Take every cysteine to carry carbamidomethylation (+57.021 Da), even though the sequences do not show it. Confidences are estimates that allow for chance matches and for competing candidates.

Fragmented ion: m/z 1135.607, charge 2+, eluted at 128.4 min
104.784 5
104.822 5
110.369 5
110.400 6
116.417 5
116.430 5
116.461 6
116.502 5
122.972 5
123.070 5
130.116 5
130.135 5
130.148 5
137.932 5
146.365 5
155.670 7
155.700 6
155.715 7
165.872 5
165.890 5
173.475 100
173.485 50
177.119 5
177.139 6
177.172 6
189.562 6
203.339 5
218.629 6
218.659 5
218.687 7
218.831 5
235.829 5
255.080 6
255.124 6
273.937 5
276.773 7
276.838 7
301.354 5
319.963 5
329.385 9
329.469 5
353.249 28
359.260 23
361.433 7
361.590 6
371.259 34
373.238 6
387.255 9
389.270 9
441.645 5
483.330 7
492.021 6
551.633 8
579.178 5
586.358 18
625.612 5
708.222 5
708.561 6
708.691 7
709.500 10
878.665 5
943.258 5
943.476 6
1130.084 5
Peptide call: KAAVILISDGEANVGMDPVTAAK (confidence 0.60); another sequence or form (confidence 0.40)
Measured neutral mass: 2269.199 Da
Annotation:
104.784 5 unassigned
104.822 5 unassigned
110.369 5 unassigned
110.400 6 unassigned
116.417 5 unassigned
116.430 5 unassigned
116.461 6 unassigned
116.502 5 unassigned
122.972 5 unassigned
123.070 5 unassigned
130.116 5 unassigned
130.135 5 unassigned
130.148 5 unassigned
137.932 5 unassigned
146.365 5 unassigned
155.670 7 unassigned
155.700 6 unassigned
155.715 7 unassigned
165.872 5 unassigned
165.890 5 unassigned
173.475 100 unassigned
173.485 50 unassigned
177.119 5 unassigned
177.139 6 unassigned
177.172 6 unassigned
189.562 6 unassigned
203.339 5 unassigned
218.629 6 unassigned
218.659 5 unassigned
218.687 7 unassigned
218.831 5 unassigned
235.829 5 unassigned
255.080 6 unassigned
255.124 6 unassigned
273.937 5 unassigned
276.773 7 unassigned
276.838 7 unassigned
301.354 5 unassigned
319.963 5 unassigned
329.385 9 unassigned
329.469 5 unassigned
353.249 28 unassigned
359.260 23 unassigned
361.433 7 unassigned
361.590 6 unassigned
371.259 34 unassigned
373.238 6 unassigned
387.255 9 unassigned
389.270 9 unassigned
441.645 5 unassigned
483.330 7 b5
492.021 6 unassigned
551.633 8 unassigned
579.178 5 unassigned
586.358 18 y6
625.612 5 unassigned
708.222 5 unassigned
708.561 6 unassigned
708.691 7 unassigned
709.500 10 b7
878.665 5 unassigned
943.258 5 unassigned
943.476 6 unassigned
1130.084 5 unassigned

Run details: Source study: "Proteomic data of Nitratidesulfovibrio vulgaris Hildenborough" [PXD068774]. Species sampled: Nitratidesulfovibrio vulgaris str. Hildenborough. Cell pellets freeze-thaw lysed, deoxycholate, DTT/IAA, in-solution trypsin digestion, BSA spike, C18 ziptip desalting; nanoLC C18 120-min gradient, Orbitrap Fusion positive mode, CID MS2 in ion trap, label-free. Sample details: strain: Hildenborough DSM 644; material: whole cell pellet; treatment: no sulfamethoxazole; dose: 0 µM; medium: hydrogen, acetate, sulfate; time: day 31, late stationary phase; extract: tryptic digest of crude extract. Protein cleavage by trypsin. MS/MS on Orbitrap Fusion, fragmentation by HCD.